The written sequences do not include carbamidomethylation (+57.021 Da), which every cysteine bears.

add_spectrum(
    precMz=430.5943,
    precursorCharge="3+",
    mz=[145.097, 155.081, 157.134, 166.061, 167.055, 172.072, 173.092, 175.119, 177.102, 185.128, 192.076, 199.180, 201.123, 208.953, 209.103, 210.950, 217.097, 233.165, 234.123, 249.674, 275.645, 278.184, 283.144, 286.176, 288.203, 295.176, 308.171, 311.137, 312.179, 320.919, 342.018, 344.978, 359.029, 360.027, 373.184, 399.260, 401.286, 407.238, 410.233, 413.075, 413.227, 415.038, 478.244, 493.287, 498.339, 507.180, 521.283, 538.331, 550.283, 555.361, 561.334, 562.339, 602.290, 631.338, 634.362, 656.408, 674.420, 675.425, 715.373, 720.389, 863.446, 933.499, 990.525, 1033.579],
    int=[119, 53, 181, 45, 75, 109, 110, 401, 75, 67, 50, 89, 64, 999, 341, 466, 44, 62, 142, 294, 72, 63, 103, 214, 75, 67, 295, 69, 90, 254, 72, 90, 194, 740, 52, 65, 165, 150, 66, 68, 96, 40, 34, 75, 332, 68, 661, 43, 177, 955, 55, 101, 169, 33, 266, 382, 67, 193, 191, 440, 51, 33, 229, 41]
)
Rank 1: AHVVNITGPLIR (firm, 99%)
PTMs: none | Chemical formula: C58H100N18O15 | Explained intensity: 39% | Backbone bonds with an ion: 10 of 11 | From protein: TOG domain-containing protein (gcn-1, B3CJ34) | Protein's organism: Caenorhabditis elegans | Residues whose order the peaks leave open: A1-H2
Marked peaks:
y(1)	175.119
b(2)	209.103
y(4)++	249.674
y(5)++	278.184
y(2)	288.203
b(3)	308.171
y(3)	401.286
b(4)	407.238
a(5)	493.287
y(4)	498.339
b(5)	521.283
y(5)-NH3	538.331
y(5)	555.361
b(6)	634.362
y(6)	656.408

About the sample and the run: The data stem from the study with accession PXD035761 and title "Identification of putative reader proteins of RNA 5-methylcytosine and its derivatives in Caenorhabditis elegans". This one is from Caenorhabditis elegans. Recorded for this sample: material: whole worm lysate, RNA bait pulldown; time: gravid adult; medium: NGM plates with E. coli HB101. For digestion, trypsin was used. Acquisition instrument: Q Exactive. These are deconvoluted peaks, so an ion of higher charge, the precursor included, can appear at its 1+ m/z.